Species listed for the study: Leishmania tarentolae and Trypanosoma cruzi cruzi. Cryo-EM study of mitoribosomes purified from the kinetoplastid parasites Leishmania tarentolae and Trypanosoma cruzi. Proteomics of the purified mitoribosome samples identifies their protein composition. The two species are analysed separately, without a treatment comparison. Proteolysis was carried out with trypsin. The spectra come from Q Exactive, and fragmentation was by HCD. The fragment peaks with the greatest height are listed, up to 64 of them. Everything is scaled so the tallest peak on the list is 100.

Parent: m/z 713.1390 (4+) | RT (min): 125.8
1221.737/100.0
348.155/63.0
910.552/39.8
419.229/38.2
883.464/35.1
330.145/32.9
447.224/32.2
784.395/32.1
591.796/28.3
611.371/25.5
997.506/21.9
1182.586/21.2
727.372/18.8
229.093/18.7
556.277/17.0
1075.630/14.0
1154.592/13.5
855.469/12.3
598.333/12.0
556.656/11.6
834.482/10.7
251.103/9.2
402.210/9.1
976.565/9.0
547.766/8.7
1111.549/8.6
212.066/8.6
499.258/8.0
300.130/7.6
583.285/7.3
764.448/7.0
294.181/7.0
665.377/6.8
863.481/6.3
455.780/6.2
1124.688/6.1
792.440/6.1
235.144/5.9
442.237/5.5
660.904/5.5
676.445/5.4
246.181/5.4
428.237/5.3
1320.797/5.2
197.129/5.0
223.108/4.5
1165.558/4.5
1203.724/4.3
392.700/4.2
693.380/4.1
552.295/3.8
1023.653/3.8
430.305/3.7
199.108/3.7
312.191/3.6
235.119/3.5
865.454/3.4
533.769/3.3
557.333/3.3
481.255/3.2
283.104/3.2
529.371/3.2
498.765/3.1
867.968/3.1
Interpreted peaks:
int. PV: 197.129
int. PT: 199.108
int. SY-28: 223.108
int. NN: 229.093
int. PH: 235.119
y2: 246.181
int. SY: 251.103
int. PTL-18: 294.181
int. NNA: 300.130
int. PTL: 312.191
int. PSY-18: 330.145
int. PSY: 348.155
b8^2: 392.700
b4: 402.210
y4: 430.305
b9^2: 442.237
int. PSYV: 447.224
y8^2: 455.780
b5-18: 481.255
b5: 499.258
y5: 529.371
b11-17^2: 547.766
int. PHFVA: 552.295
b11^2: 556.277
y15^3: 556.656
b12-17^2: 583.285
b12^2: 591.796
b6: 598.333
y11^2: 611.371
y12^2: 660.904
int. PHFVAL: 665.377
y6: 676.445
b7: 727.372
b8: 784.395
y15^2: 834.482
a9: 855.469
b9-18: 865.454
b9: 883.464
y8: 910.552
b10: 997.506
b11: 1111.549
y10: 1124.688
a12: 1154.592
b12-17: 1165.558
b12: 1182.586
y11-18: 1203.724
y11: 1221.737
y12: 1320.797
Assignment: SSARPVEGVNNAPSYVPTLPHFVALVK
Conf.: firm
PTMs: none
Monoisotopic mass: 2848.5236 Da
Explained intensity: 85%
Cleavages seen: 17 of 26
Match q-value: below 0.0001
Residues the ladder does not order: S1-R4, P13-Y15, T18-L19, P20-H21, A24-L25, V26-K27